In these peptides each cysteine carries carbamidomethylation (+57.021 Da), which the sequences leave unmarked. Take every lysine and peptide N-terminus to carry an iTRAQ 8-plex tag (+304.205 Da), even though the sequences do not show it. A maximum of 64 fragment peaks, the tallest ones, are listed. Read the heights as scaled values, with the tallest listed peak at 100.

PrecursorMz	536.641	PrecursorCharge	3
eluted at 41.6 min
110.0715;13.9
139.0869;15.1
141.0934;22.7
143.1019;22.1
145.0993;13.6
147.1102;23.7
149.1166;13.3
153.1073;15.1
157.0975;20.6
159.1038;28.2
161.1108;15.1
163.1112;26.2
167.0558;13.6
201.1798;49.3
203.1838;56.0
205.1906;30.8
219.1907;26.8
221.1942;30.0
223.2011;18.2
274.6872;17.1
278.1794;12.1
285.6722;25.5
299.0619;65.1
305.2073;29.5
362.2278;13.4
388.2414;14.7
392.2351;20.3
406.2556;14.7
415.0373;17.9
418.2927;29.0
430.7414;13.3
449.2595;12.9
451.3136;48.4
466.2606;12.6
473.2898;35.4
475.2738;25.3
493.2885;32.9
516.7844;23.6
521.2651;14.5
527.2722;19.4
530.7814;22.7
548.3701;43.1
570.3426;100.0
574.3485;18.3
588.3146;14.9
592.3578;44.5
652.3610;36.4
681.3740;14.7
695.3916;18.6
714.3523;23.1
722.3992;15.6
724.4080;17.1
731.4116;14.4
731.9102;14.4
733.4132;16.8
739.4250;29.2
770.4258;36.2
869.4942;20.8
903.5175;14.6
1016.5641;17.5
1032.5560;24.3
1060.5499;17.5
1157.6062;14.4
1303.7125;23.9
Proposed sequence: TSVFVAEPK with a sodium ion in place of a proton (+21.982 Da); the site is not settled (prob. 90%)
Labelled peaks: y1 (451.3136) | b3 (592.3578) | y2 (548.3701) | y4 (770.4258) | b2 (493.2885) | b4 (739.4250) | b2-H2O (475.2738) | a7 (1032.5560) | y5 (869.4942) | b3-H2O (574.3485) | y6 (1016.5641) | b7 (1060.5499) | y2^2 (274.6872) | b1 (406.2556) | y3-H2O (681.3740) | b8 (1157.6062)

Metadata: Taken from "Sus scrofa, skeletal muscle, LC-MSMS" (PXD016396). Taxonomy: Sus scrofa domesticus. Experimental condition: run type: fraction series; strain: Duroc x Landrace x Large White crossbred; material: longissimus dorsi skeletal muscle; multiplexed diets: control (1.31% lysine), lysine deficiency (0.83% lysine), lysine rescue, pooled reference; fraction: 14. The digesting enzyme was trypsin. The mass spectrometer used was Orbitrap Fusion, with HCD as the fragmentation method.